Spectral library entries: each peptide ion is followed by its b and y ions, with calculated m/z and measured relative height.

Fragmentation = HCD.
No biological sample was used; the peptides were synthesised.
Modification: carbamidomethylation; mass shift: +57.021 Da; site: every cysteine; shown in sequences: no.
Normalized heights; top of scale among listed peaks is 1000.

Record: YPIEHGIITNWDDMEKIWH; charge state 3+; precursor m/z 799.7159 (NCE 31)
Mz:156.077 int:1000 label:y1
Mz:261.123 int:145 label:b2
Mz:292.171 int:16 label:y4++
Mz:342.156 int:311 label:y2
Mz:349.169 int:26 label:b6++
Mz:374.207 int:44 label:b3
Mz:405.711 int:42 label:b7++
Mz:422.213 int:25 label:y6++
Mz:455.240 int:116 label:y3
Mz:462.253 int:21 label:b8++
Mz:479.726 int:87 label:y7++
Mz:503.250 int:93 label:b4
Mz:512.777 int:21 label:b9++
Mz:537.240 int:33 label:y8++
Mz:569.798 int:55 label:b10++
Mz:583.335 int:104 label:y4
Mz:630.279 int:92 label:y9++
Mz:640.309 int:110 label:b5
Mz:687.301 int:42 label:y10++
Mz:697.330 int:105 label:b6
Mz:712.378 int:105 label:y5
Mz:720.351 int:26 label:b12++
Mz:737.825 int:75 label:y11++
Mz:777.865 int:69 label:b13++
Mz:794.367 int:116 label:y12++
Mz:810.414 int:226 label:b7
Mz:843.418 int:96 label:y6
Mz:879.419 int:37 label:y14++
Mz:923.499 int:191 label:b8
Mz:947.949 int:111 label:y15++
Mz:958.445 int:129 label:y7
Mz:1012.470 int:34 label:y16++
Mz:1024.546 int:44 label:b9
Mz:1028.496 int:47 label:b17++
Mz:1069.012 int:34 label:y17++
Mz:1073.472 int:189 label:y8
Mz:1138.589 int:139 label:b10
Mz:1259.551 int:74 label:y9
Mz:1439.695 int:31 label:b12
Mz:1474.642 int:39 label:y11
Mz:1554.722 int:27 label:b13

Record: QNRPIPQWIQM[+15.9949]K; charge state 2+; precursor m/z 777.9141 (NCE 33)
Mz:147.113 int:193 label:y1
Mz:243.109 int:35 label:b2
Mz:294.148 int:481 label:y2
Mz:399.210 int:292 label:b3
Mz:417.733 int:94 label:b7++
Mz:422.207 int:170 label:y3
Mz:510.772 int:404 label:b8++
Mz:535.291 int:174 label:y4
Mz:567.314 int:179 label:b9++
Mz:609.347 int:1000 label:b5
Mz:631.344 int:115 label:b10++
Mz:704.861 int:57 label:b11++
Mz:706.399 int:38 label:b6
Mz:721.370 int:125 label:y5
Mz:834.458 int:635 label:b7
Mz:946.482 int:316 label:y7
Mz:1020.537 int:592 label:b8
Mz:1133.621 int:792 label:b9
Mz:1156.618 int:53 label:y9
Mz:1261.680 int:531 label:b10
Mz:1408.715 int:42 label:b11

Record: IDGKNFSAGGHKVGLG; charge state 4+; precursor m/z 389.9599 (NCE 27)
Mz:189.123 int:51 label:y2
Mz:229.118 int:90 label:b2
Mz:246.145 int:20 label:y3
Mz:305.687 int:143 label:y6++
Mz:334.198 int:92 label:y7++
Mz:362.709 int:242 label:y8++
Mz:398.227 int:161 label:y9++
Mz:424.567 int:87 label:y13+++
Mz:437.898 int:67 label:b13+++
Mz:441.743 int:158 label:y10++
Mz:443.574 int:440 label:y14+++
Mz:473.308 int:117 label:y5
Mz:481.916 int:1000 label:y15+++
Mz:515.277 int:106 label:y11++
Mz:572.299 int:251 label:y12++
Mz:610.367 int:56 label:y6
Mz:636.346 int:35 label:y13++
Mz:667.389 int:49 label:y7
Mz:684.855 int:21 label:b14++
Mz:724.410 int:149 label:y8
Mz:795.447 int:66 label:y9
Mz:882.479 int:57 label:y10

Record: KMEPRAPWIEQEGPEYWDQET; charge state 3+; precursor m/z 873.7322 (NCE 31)
Mz:120.066 int:459 label:y1
Mz:249.108 int:214 label:y2
Mz:377.167 int:124 label:y3
Mz:389.185 int:233 label:b3
Mz:492.194 int:67 label:y4
Mz:498.758 int:191 label:b8++
Mz:555.300 int:219 label:b9++
Mz:619.821 int:306 label:b10++
Mz:678.273 int:113 label:y5
Mz:683.850 int:235 label:b11++
Mz:713.376 int:113 label:b6
Mz:748.372 int:325 label:b12++
Mz:776.882 int:459 label:b13++
Mz:825.409 int:96 label:b14++
Mz:889.930 int:1000 label:b15++
Mz:971.462 int:866 label:b16++
Mz:996.508 int:219 label:b8
Mz:1064.501 int:354 label:b17++
Mz:1109.592 int:193 label:b9
Mz:1122.015 int:425 label:b18++
Mz:1186.044 int:164 label:b19++
Mz:1238.635 int:243 label:b10
Mz:1495.736 int:127 label:b12
Mz:1552.758 int:66 label:b13

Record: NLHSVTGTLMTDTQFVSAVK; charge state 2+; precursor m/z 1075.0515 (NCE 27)
Mz:147.113 int:66 label:y1
Mz:246.181 int:90 label:y2
Mz:317.218 int:103 label:y3
Mz:365.193 int:608 label:b3
Mz:404.250 int:299 label:y4
Mz:452.225 int:375 label:b4
Mz:503.319 int:115 label:y5
Mz:551.294 int:298 label:b5
Mz:650.387 int:112 label:y6
Mz:652.341 int:287 label:b6
Mz:709.363 int:96 label:b7
Mz:750.362 int:49 label:b14++
Mz:778.446 int:28 label:y7
Mz:810.410 int:146 label:b8
Mz:823.896 int:87 label:b15++
Mz:873.430 int:47 label:b16++
Mz:879.493 int:191 label:y8
Mz:916.946 int:45 label:b17++
Mz:923.495 int:147 label:b9
Mz:952.465 int:238 label:b18++
Mz:961.488 int:1000 label:y18++
Mz:994.520 int:125 label:y9
Mz:1001.999 int:29 label:b19++
Mz:1018.030 int:67 label:y19++
Mz:1054.535 int:174 label:b10
Mz:1095.568 int:284 label:y10
Mz:1155.583 int:54 label:b11
Mz:1226.609 int:378 label:y11
Mz:1270.610 int:84 label:b12
Mz:1339.693 int:198 label:y12
Mz:1371.657 int:52 label:b13
Mz:1440.740 int:162 label:y13
Mz:1497.762 int:424 label:y14
Mz:1499.716 int:50 label:b14
Mz:1598.809 int:614 label:y15
Mz:1646.784 int:31 label:b15
Mz:1697.878 int:197 label:y16
Mz:1745.853 int:75 label:b16
Mz:1784.910 int:360 label:y17

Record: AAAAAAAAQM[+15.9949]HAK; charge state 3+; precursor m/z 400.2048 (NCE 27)
Mz:143.081 int:1000 label:b2
Mz:147.113 int:167 label:y1
Mz:214.119 int:586 label:b3
Mz:285.156 int:296 label:b4
Mz:351.174 int:121 label:y6++
Mz:356.193 int:92 label:b5
Mz:386.692 int:250 label:y7++
Mz:422.211 int:354 label:y8++
Mz:457.729 int:341 label:y9++
Mz:493.248 int:264 label:y10++
Mz:502.244 int:93 label:y4
Mz:528.766 int:193 label:y11++
Mz:564.285 int:60 label:y12++
Mz:630.303 int:88 label:y5
Mz:701.340 int:539 label:y6
Mz:772.377 int:438 label:y7
Mz:843.414 int:207 label:y8
Mz:914.451 int:111 label:y9

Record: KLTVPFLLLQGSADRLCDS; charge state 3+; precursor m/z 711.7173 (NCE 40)
Mz:106.050 int:178 label:y1
Mz:221.077 int:142 label:y2
Mz:242.186 int:127 label:b2
Mz:270.181 int:43 label:b5++
Mz:343.234 int:82 label:b3
Mz:381.107 int:137 label:y3
Mz:400.257 int:43 label:b7++
Mz:442.302 int:388 label:b4
Mz:539.355 int:107 label:b5
Mz:650.293 int:363 label:y5
Mz:686.424 int:588 label:b6
Mz:765.320 int:232 label:y6
Mz:799.508 int:760 label:b7
Mz:836.357 int:250 label:y7
Mz:912.592 int:388 label:b8
Mz:923.389 int:250 label:y8
Mz:980.410 int:1000 label:y9
Mz:1025.676 int:40 label:b9
Mz:1108.469 int:359 label:y10
Mz:1221.553 int:121 label:y11

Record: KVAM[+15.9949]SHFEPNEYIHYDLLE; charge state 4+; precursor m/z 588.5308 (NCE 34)
Mz:148.060 int:1000 label:y1
Mz:228.171 int:28 label:b2
Mz:261.145 int:121 label:y2
Mz:299.208 int:7 label:b3
Mz:335.671 int:61 label:b6++
Mz:374.229 int:10 label:y3
Mz:409.205 int:72 label:b7++
Mz:473.726 int:257 label:b8++
Mz:522.253 int:9 label:b9++
Mz:567.268 int:76 label:b14+++
Mz:579.274 int:49 label:b10++
Mz:621.623 int:20 label:b15+++
Mz:635.960 int:12 label:y15+++
Mz:643.795 int:60 label:b11++
Mz:652.319 int:14 label:y5
Mz:659.965 int:619 label:b16+++
Mz:670.334 int:62 label:b6
Mz:697.660 int:53 label:b17+++
Mz:725.327 int:68 label:b12++
Mz:781.869 int:42 label:b13++
Mz:817.403 int:34 label:b7
Mz:850.398 int:24 label:b14++
Mz:946.445 int:63 label:b8
Mz:989.444 int:98 label:b16++
Mz:1045.986 int:18 label:b17++

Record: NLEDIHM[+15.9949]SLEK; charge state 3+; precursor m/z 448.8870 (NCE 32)
Mz:147.113 int:899 label:y1
Mz:228.134 int:223 label:b2
Mz:276.155 int:352 label:y2
Mz:312.157 int:93 label:y5++
Mz:380.687 int:1000 label:y6++
Mz:389.239 int:107 label:y3
Mz:437.229 int:618 label:y7++
Mz:476.271 int:436 label:y4
Mz:494.742 int:638 label:y8++
Mz:615.805 int:109 label:y10++
Mz:623.307 int:595 label:y5
Mz:760.366 int:563 label:y6
Mz:873.450 int:91 label:y7
Mz:988.477 int:54 label:y8

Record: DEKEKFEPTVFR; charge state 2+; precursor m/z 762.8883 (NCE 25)
Mz:175.119 int:144 label:y1
Mz:245.077 int:41 label:b2
Mz:322.187 int:77 label:y2
Mz:373.172 int:168 label:b3
Mz:502.214 int:457 label:b4
Mz:512.285 int:25 label:y8++
Mz:522.303 int:13 label:y4
Mz:576.806 int:55 label:y9++
Mz:619.356 int:579 label:y5
Mz:630.309 int:296 label:b5
Mz:640.854 int:760 label:y10++
Mz:705.375 int:1000 label:y11++
Mz:748.399 int:469 label:y6
Mz:777.378 int:174 label:b6
Mz:895.467 int:760 label:y7
Mz:906.420 int:247 label:b7
Mz:1023.562 int:440 label:y8
Mz:1152.605 int:304 label:y9
Mz:1203.589 int:22 label:b10
Mz:1350.658 int:33 label:b11

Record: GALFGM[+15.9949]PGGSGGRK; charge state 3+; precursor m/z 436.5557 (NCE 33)
Mz:129.066 int:67 label:b2
Mz:147.113 int:29 label:y1
Mz:209.132 int:4 label:y4++
Mz:242.150 int:92 label:b3
Mz:252.648 int:6 label:y5++
Mz:281.159 int:5 label:y6++
Mz:309.670 int:12 label:y7++
Mz:358.196 int:535 label:y8++
Mz:389.218 int:5 label:b4
Mz:417.257 int:40 label:y4
Mz:431.714 int:70 label:y9++
Mz:460.224 int:126 label:y10++
Mz:504.289 int:44 label:y5
Mz:533.759 int:144 label:y11++
Mz:561.310 int:107 label:y6
Mz:590.301 int:28 label:y12++
Mz:618.332 int:150 label:y7
Mz:715.385 int:1000 label:y8
Mz:862.420 int:7 label:y9
Mz:919.441 int:29 label:y10

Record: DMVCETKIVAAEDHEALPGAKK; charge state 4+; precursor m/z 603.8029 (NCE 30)
Mz:147.113 int:276 label:y1
Mz:247.075 int:209 label:b2
Mz:275.208 int:50 label:y2
Mz:346.143 int:59 label:b3
Mz:432.683 int:37 label:b7++
Mz:475.775 int:42 label:y9++
Mz:500.319 int:148 label:y5
Mz:533.288 int:69 label:y10++
Mz:597.809 int:59 label:y11++
Mz:633.328 int:99 label:y12++
Mz:636.346 int:89 label:y18+++
Mz:668.846 int:347 label:y13++
Mz:684.440 int:57 label:y7
Mz:689.690 int:549 label:y19+++
Mz:718.381 int:238 label:y14++
Mz:722.712 int:1000 label:y20+++
Mz:766.392 int:48 label:y21+++
Mz:774.923 int:92 label:y15++
Mz:813.483 int:59 label:y8
Mz:977.443 int:44 label:b8

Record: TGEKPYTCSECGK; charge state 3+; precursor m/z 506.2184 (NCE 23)
Mz:159.076 int:311 label:b2
Mz:288.119 int:112 label:b3
Mz:290.623 int:66 label:y5++
Mz:364.165 int:89 label:y3
Mz:370.639 int:345 label:y6++
Mz:389.193 int:319 label:b7++
Mz:421.163 int:210 label:y7++
Mz:469.208 int:78 label:b8++
Mz:551.221 int:80 label:y9++
Mz:580.240 int:643 label:y5
Mz:615.268 int:285 label:y10++
Mz:676.330 int:225 label:b6
Mz:679.789 int:650 label:y11++
Mz:708.300 int:1000 label:y12++
Mz:740.270 int:408 label:y6
Mz:777.378 int:234 label:b7
Mz:841.318 int:93 label:y7
Mz:1101.434 int:79 label:y9